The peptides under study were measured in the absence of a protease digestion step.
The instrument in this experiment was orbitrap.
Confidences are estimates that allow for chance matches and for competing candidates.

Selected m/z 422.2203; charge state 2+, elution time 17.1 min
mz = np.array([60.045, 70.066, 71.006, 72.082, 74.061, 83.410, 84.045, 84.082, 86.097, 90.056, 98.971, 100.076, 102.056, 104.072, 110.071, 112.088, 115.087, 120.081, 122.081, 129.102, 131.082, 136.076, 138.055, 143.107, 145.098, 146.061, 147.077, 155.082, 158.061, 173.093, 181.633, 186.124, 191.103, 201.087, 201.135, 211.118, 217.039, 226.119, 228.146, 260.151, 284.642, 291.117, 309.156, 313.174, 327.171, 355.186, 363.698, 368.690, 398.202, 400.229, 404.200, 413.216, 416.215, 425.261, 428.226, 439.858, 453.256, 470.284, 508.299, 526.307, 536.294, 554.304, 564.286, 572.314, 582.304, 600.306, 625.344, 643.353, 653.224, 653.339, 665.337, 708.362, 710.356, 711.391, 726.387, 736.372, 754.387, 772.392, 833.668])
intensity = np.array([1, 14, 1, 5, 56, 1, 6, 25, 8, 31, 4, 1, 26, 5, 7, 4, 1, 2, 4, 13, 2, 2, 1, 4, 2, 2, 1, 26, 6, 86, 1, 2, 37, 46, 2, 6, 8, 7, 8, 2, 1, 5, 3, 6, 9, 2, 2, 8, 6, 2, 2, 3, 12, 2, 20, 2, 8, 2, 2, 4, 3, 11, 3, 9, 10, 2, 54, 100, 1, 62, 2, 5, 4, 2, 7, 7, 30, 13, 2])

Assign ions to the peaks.
70.066 = imm P; 74.061 = imm T; 84.045 = imm E-H2O; 90.056 = y1; 102.056 = imm E; 112.088 = imm R-NH3; 155.082 = int(PG); 173.093 = a2; 191.103 = y2; 201.087 = b2; 226.119 = int(PGA); 228.146 = int(AR); 313.174 = y7-H2O^2; 327.171 = b7^2; 368.690 = b8-H2O^2; 398.202 = y5-H2O; 400.229 = a4; 413.216 = prec-H2O^2; 416.215 = y5; 428.226 = b4; 554.304 = y6-H2O; 564.286 = b6-H2O; 572.314 = y6; 582.304 = b6; 625.344 = y7-H2O; 643.353 = y7; 653.339 = b7; 726.387 = a8; 736.372 = b8-H2O; 754.387 = b8; 772.392 = y8

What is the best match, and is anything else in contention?
AEARPGATA
Assignment confidence: high
Could also be: n/a

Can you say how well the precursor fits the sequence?
The m/z calculates to 422.2196, so the error is +1.7 ppm.

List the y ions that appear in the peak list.
y1, y2, y5, y6, y7 and y8.

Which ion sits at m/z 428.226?
m/z 428.226 is identified as b4, representing the first 4 residues (AEAR), charge 1+.

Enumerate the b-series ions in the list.
b2, b4, b6, b7 and b8.